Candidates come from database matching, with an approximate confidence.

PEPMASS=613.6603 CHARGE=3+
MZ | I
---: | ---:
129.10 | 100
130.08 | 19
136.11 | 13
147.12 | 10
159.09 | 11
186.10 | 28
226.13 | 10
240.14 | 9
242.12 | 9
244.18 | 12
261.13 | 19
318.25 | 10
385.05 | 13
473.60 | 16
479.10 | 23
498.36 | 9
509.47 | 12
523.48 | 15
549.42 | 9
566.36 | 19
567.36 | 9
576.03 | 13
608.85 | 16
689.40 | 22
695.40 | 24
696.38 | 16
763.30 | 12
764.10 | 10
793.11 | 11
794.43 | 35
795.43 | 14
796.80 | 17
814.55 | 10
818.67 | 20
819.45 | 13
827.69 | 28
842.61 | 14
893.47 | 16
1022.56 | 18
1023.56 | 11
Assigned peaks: 147.12 (y1 +K) | 261.13 (y2 +N) | 240.14 (y4^2+ +FA) | 566.36 (y5 +S) | 695.40 (y6 +E) | 794.43 (y7 +V) | 893.47 (y8 +V) | 1022.56 (y9 +E) | 576.03 (y10^2+ +K) | 763.30 (y13^2+ +DFL) | 509.47 (y13^3+) | 827.69 (y14^2+ +Q) | 186.10 (b2 +GK) | 689.40 (b6) | 523.48 (b9^2+ +KEV) | 129.10 (y1-18) | 244.18 (y2-17) | 567.36 (y5 isotope) | 795.43 (y7 isotope) | 1023.56 (y9 isotope)
Sequence: GKQDFLKEVVESFANK
Posterior probability: 0.99
Mods: none
Formula: C83H131N21O26
Calculated mass: 1837.9574 Da
Backbone bonds with an ion: 11 of 15
Protein match: E3 SUMO-protein ligase RanBP2 (Ranbp2, Q9ERU9)
Residues: 364-379
Order not shown by the fragments: G1-K2, D4-L6, F13-A14

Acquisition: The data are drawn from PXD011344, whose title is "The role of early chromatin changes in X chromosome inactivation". The sample was sourced from Mus musculus. The peptides result from digestion with trypsin. The instrument was Orbitrap Fusion, and the fragmentation method was HCD. MS2 resolution: low (0.5 m/z tolerance).